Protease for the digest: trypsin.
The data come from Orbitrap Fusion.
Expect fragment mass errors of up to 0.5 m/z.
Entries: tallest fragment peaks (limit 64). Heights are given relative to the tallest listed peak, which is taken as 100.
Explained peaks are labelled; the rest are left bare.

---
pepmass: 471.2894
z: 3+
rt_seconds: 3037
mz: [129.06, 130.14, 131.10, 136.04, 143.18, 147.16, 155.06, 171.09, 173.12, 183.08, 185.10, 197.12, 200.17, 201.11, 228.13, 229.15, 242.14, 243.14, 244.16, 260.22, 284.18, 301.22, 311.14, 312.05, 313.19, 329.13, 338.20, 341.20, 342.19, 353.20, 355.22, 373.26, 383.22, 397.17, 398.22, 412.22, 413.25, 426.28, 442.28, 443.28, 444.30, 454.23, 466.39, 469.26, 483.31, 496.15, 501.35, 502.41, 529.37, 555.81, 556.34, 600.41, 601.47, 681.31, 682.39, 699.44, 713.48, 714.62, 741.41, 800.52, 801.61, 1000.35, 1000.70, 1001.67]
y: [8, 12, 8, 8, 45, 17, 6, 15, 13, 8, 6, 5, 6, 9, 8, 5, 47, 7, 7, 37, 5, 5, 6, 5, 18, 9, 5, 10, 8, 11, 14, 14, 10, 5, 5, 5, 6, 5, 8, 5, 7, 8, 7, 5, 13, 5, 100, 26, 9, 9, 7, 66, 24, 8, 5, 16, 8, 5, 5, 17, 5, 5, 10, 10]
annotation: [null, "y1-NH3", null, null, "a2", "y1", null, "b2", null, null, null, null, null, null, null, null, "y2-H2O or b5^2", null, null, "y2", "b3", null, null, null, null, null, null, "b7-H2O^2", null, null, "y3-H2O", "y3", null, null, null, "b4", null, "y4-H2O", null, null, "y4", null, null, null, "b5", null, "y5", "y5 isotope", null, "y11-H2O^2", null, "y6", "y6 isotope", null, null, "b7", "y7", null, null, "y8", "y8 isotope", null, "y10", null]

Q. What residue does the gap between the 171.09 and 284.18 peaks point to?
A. The gap comes to 113.09. The residue that fits is leucine or isoleucine (L/I), residue mass 113.08.

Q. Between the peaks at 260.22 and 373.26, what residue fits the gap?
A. The step is 113.04; leucine or isoleucine (L/I) has residue mass 113.08 and matches it.

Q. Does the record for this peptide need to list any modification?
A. No, nothing to report.

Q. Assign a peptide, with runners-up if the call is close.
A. GIIQAESLVGAILK
Confidence: secure
Alternative assignments: none in contention

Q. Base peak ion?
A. The annotation at m/z 501.35 is y5, which stands for the last 5 residues (GAILK), charge 1+.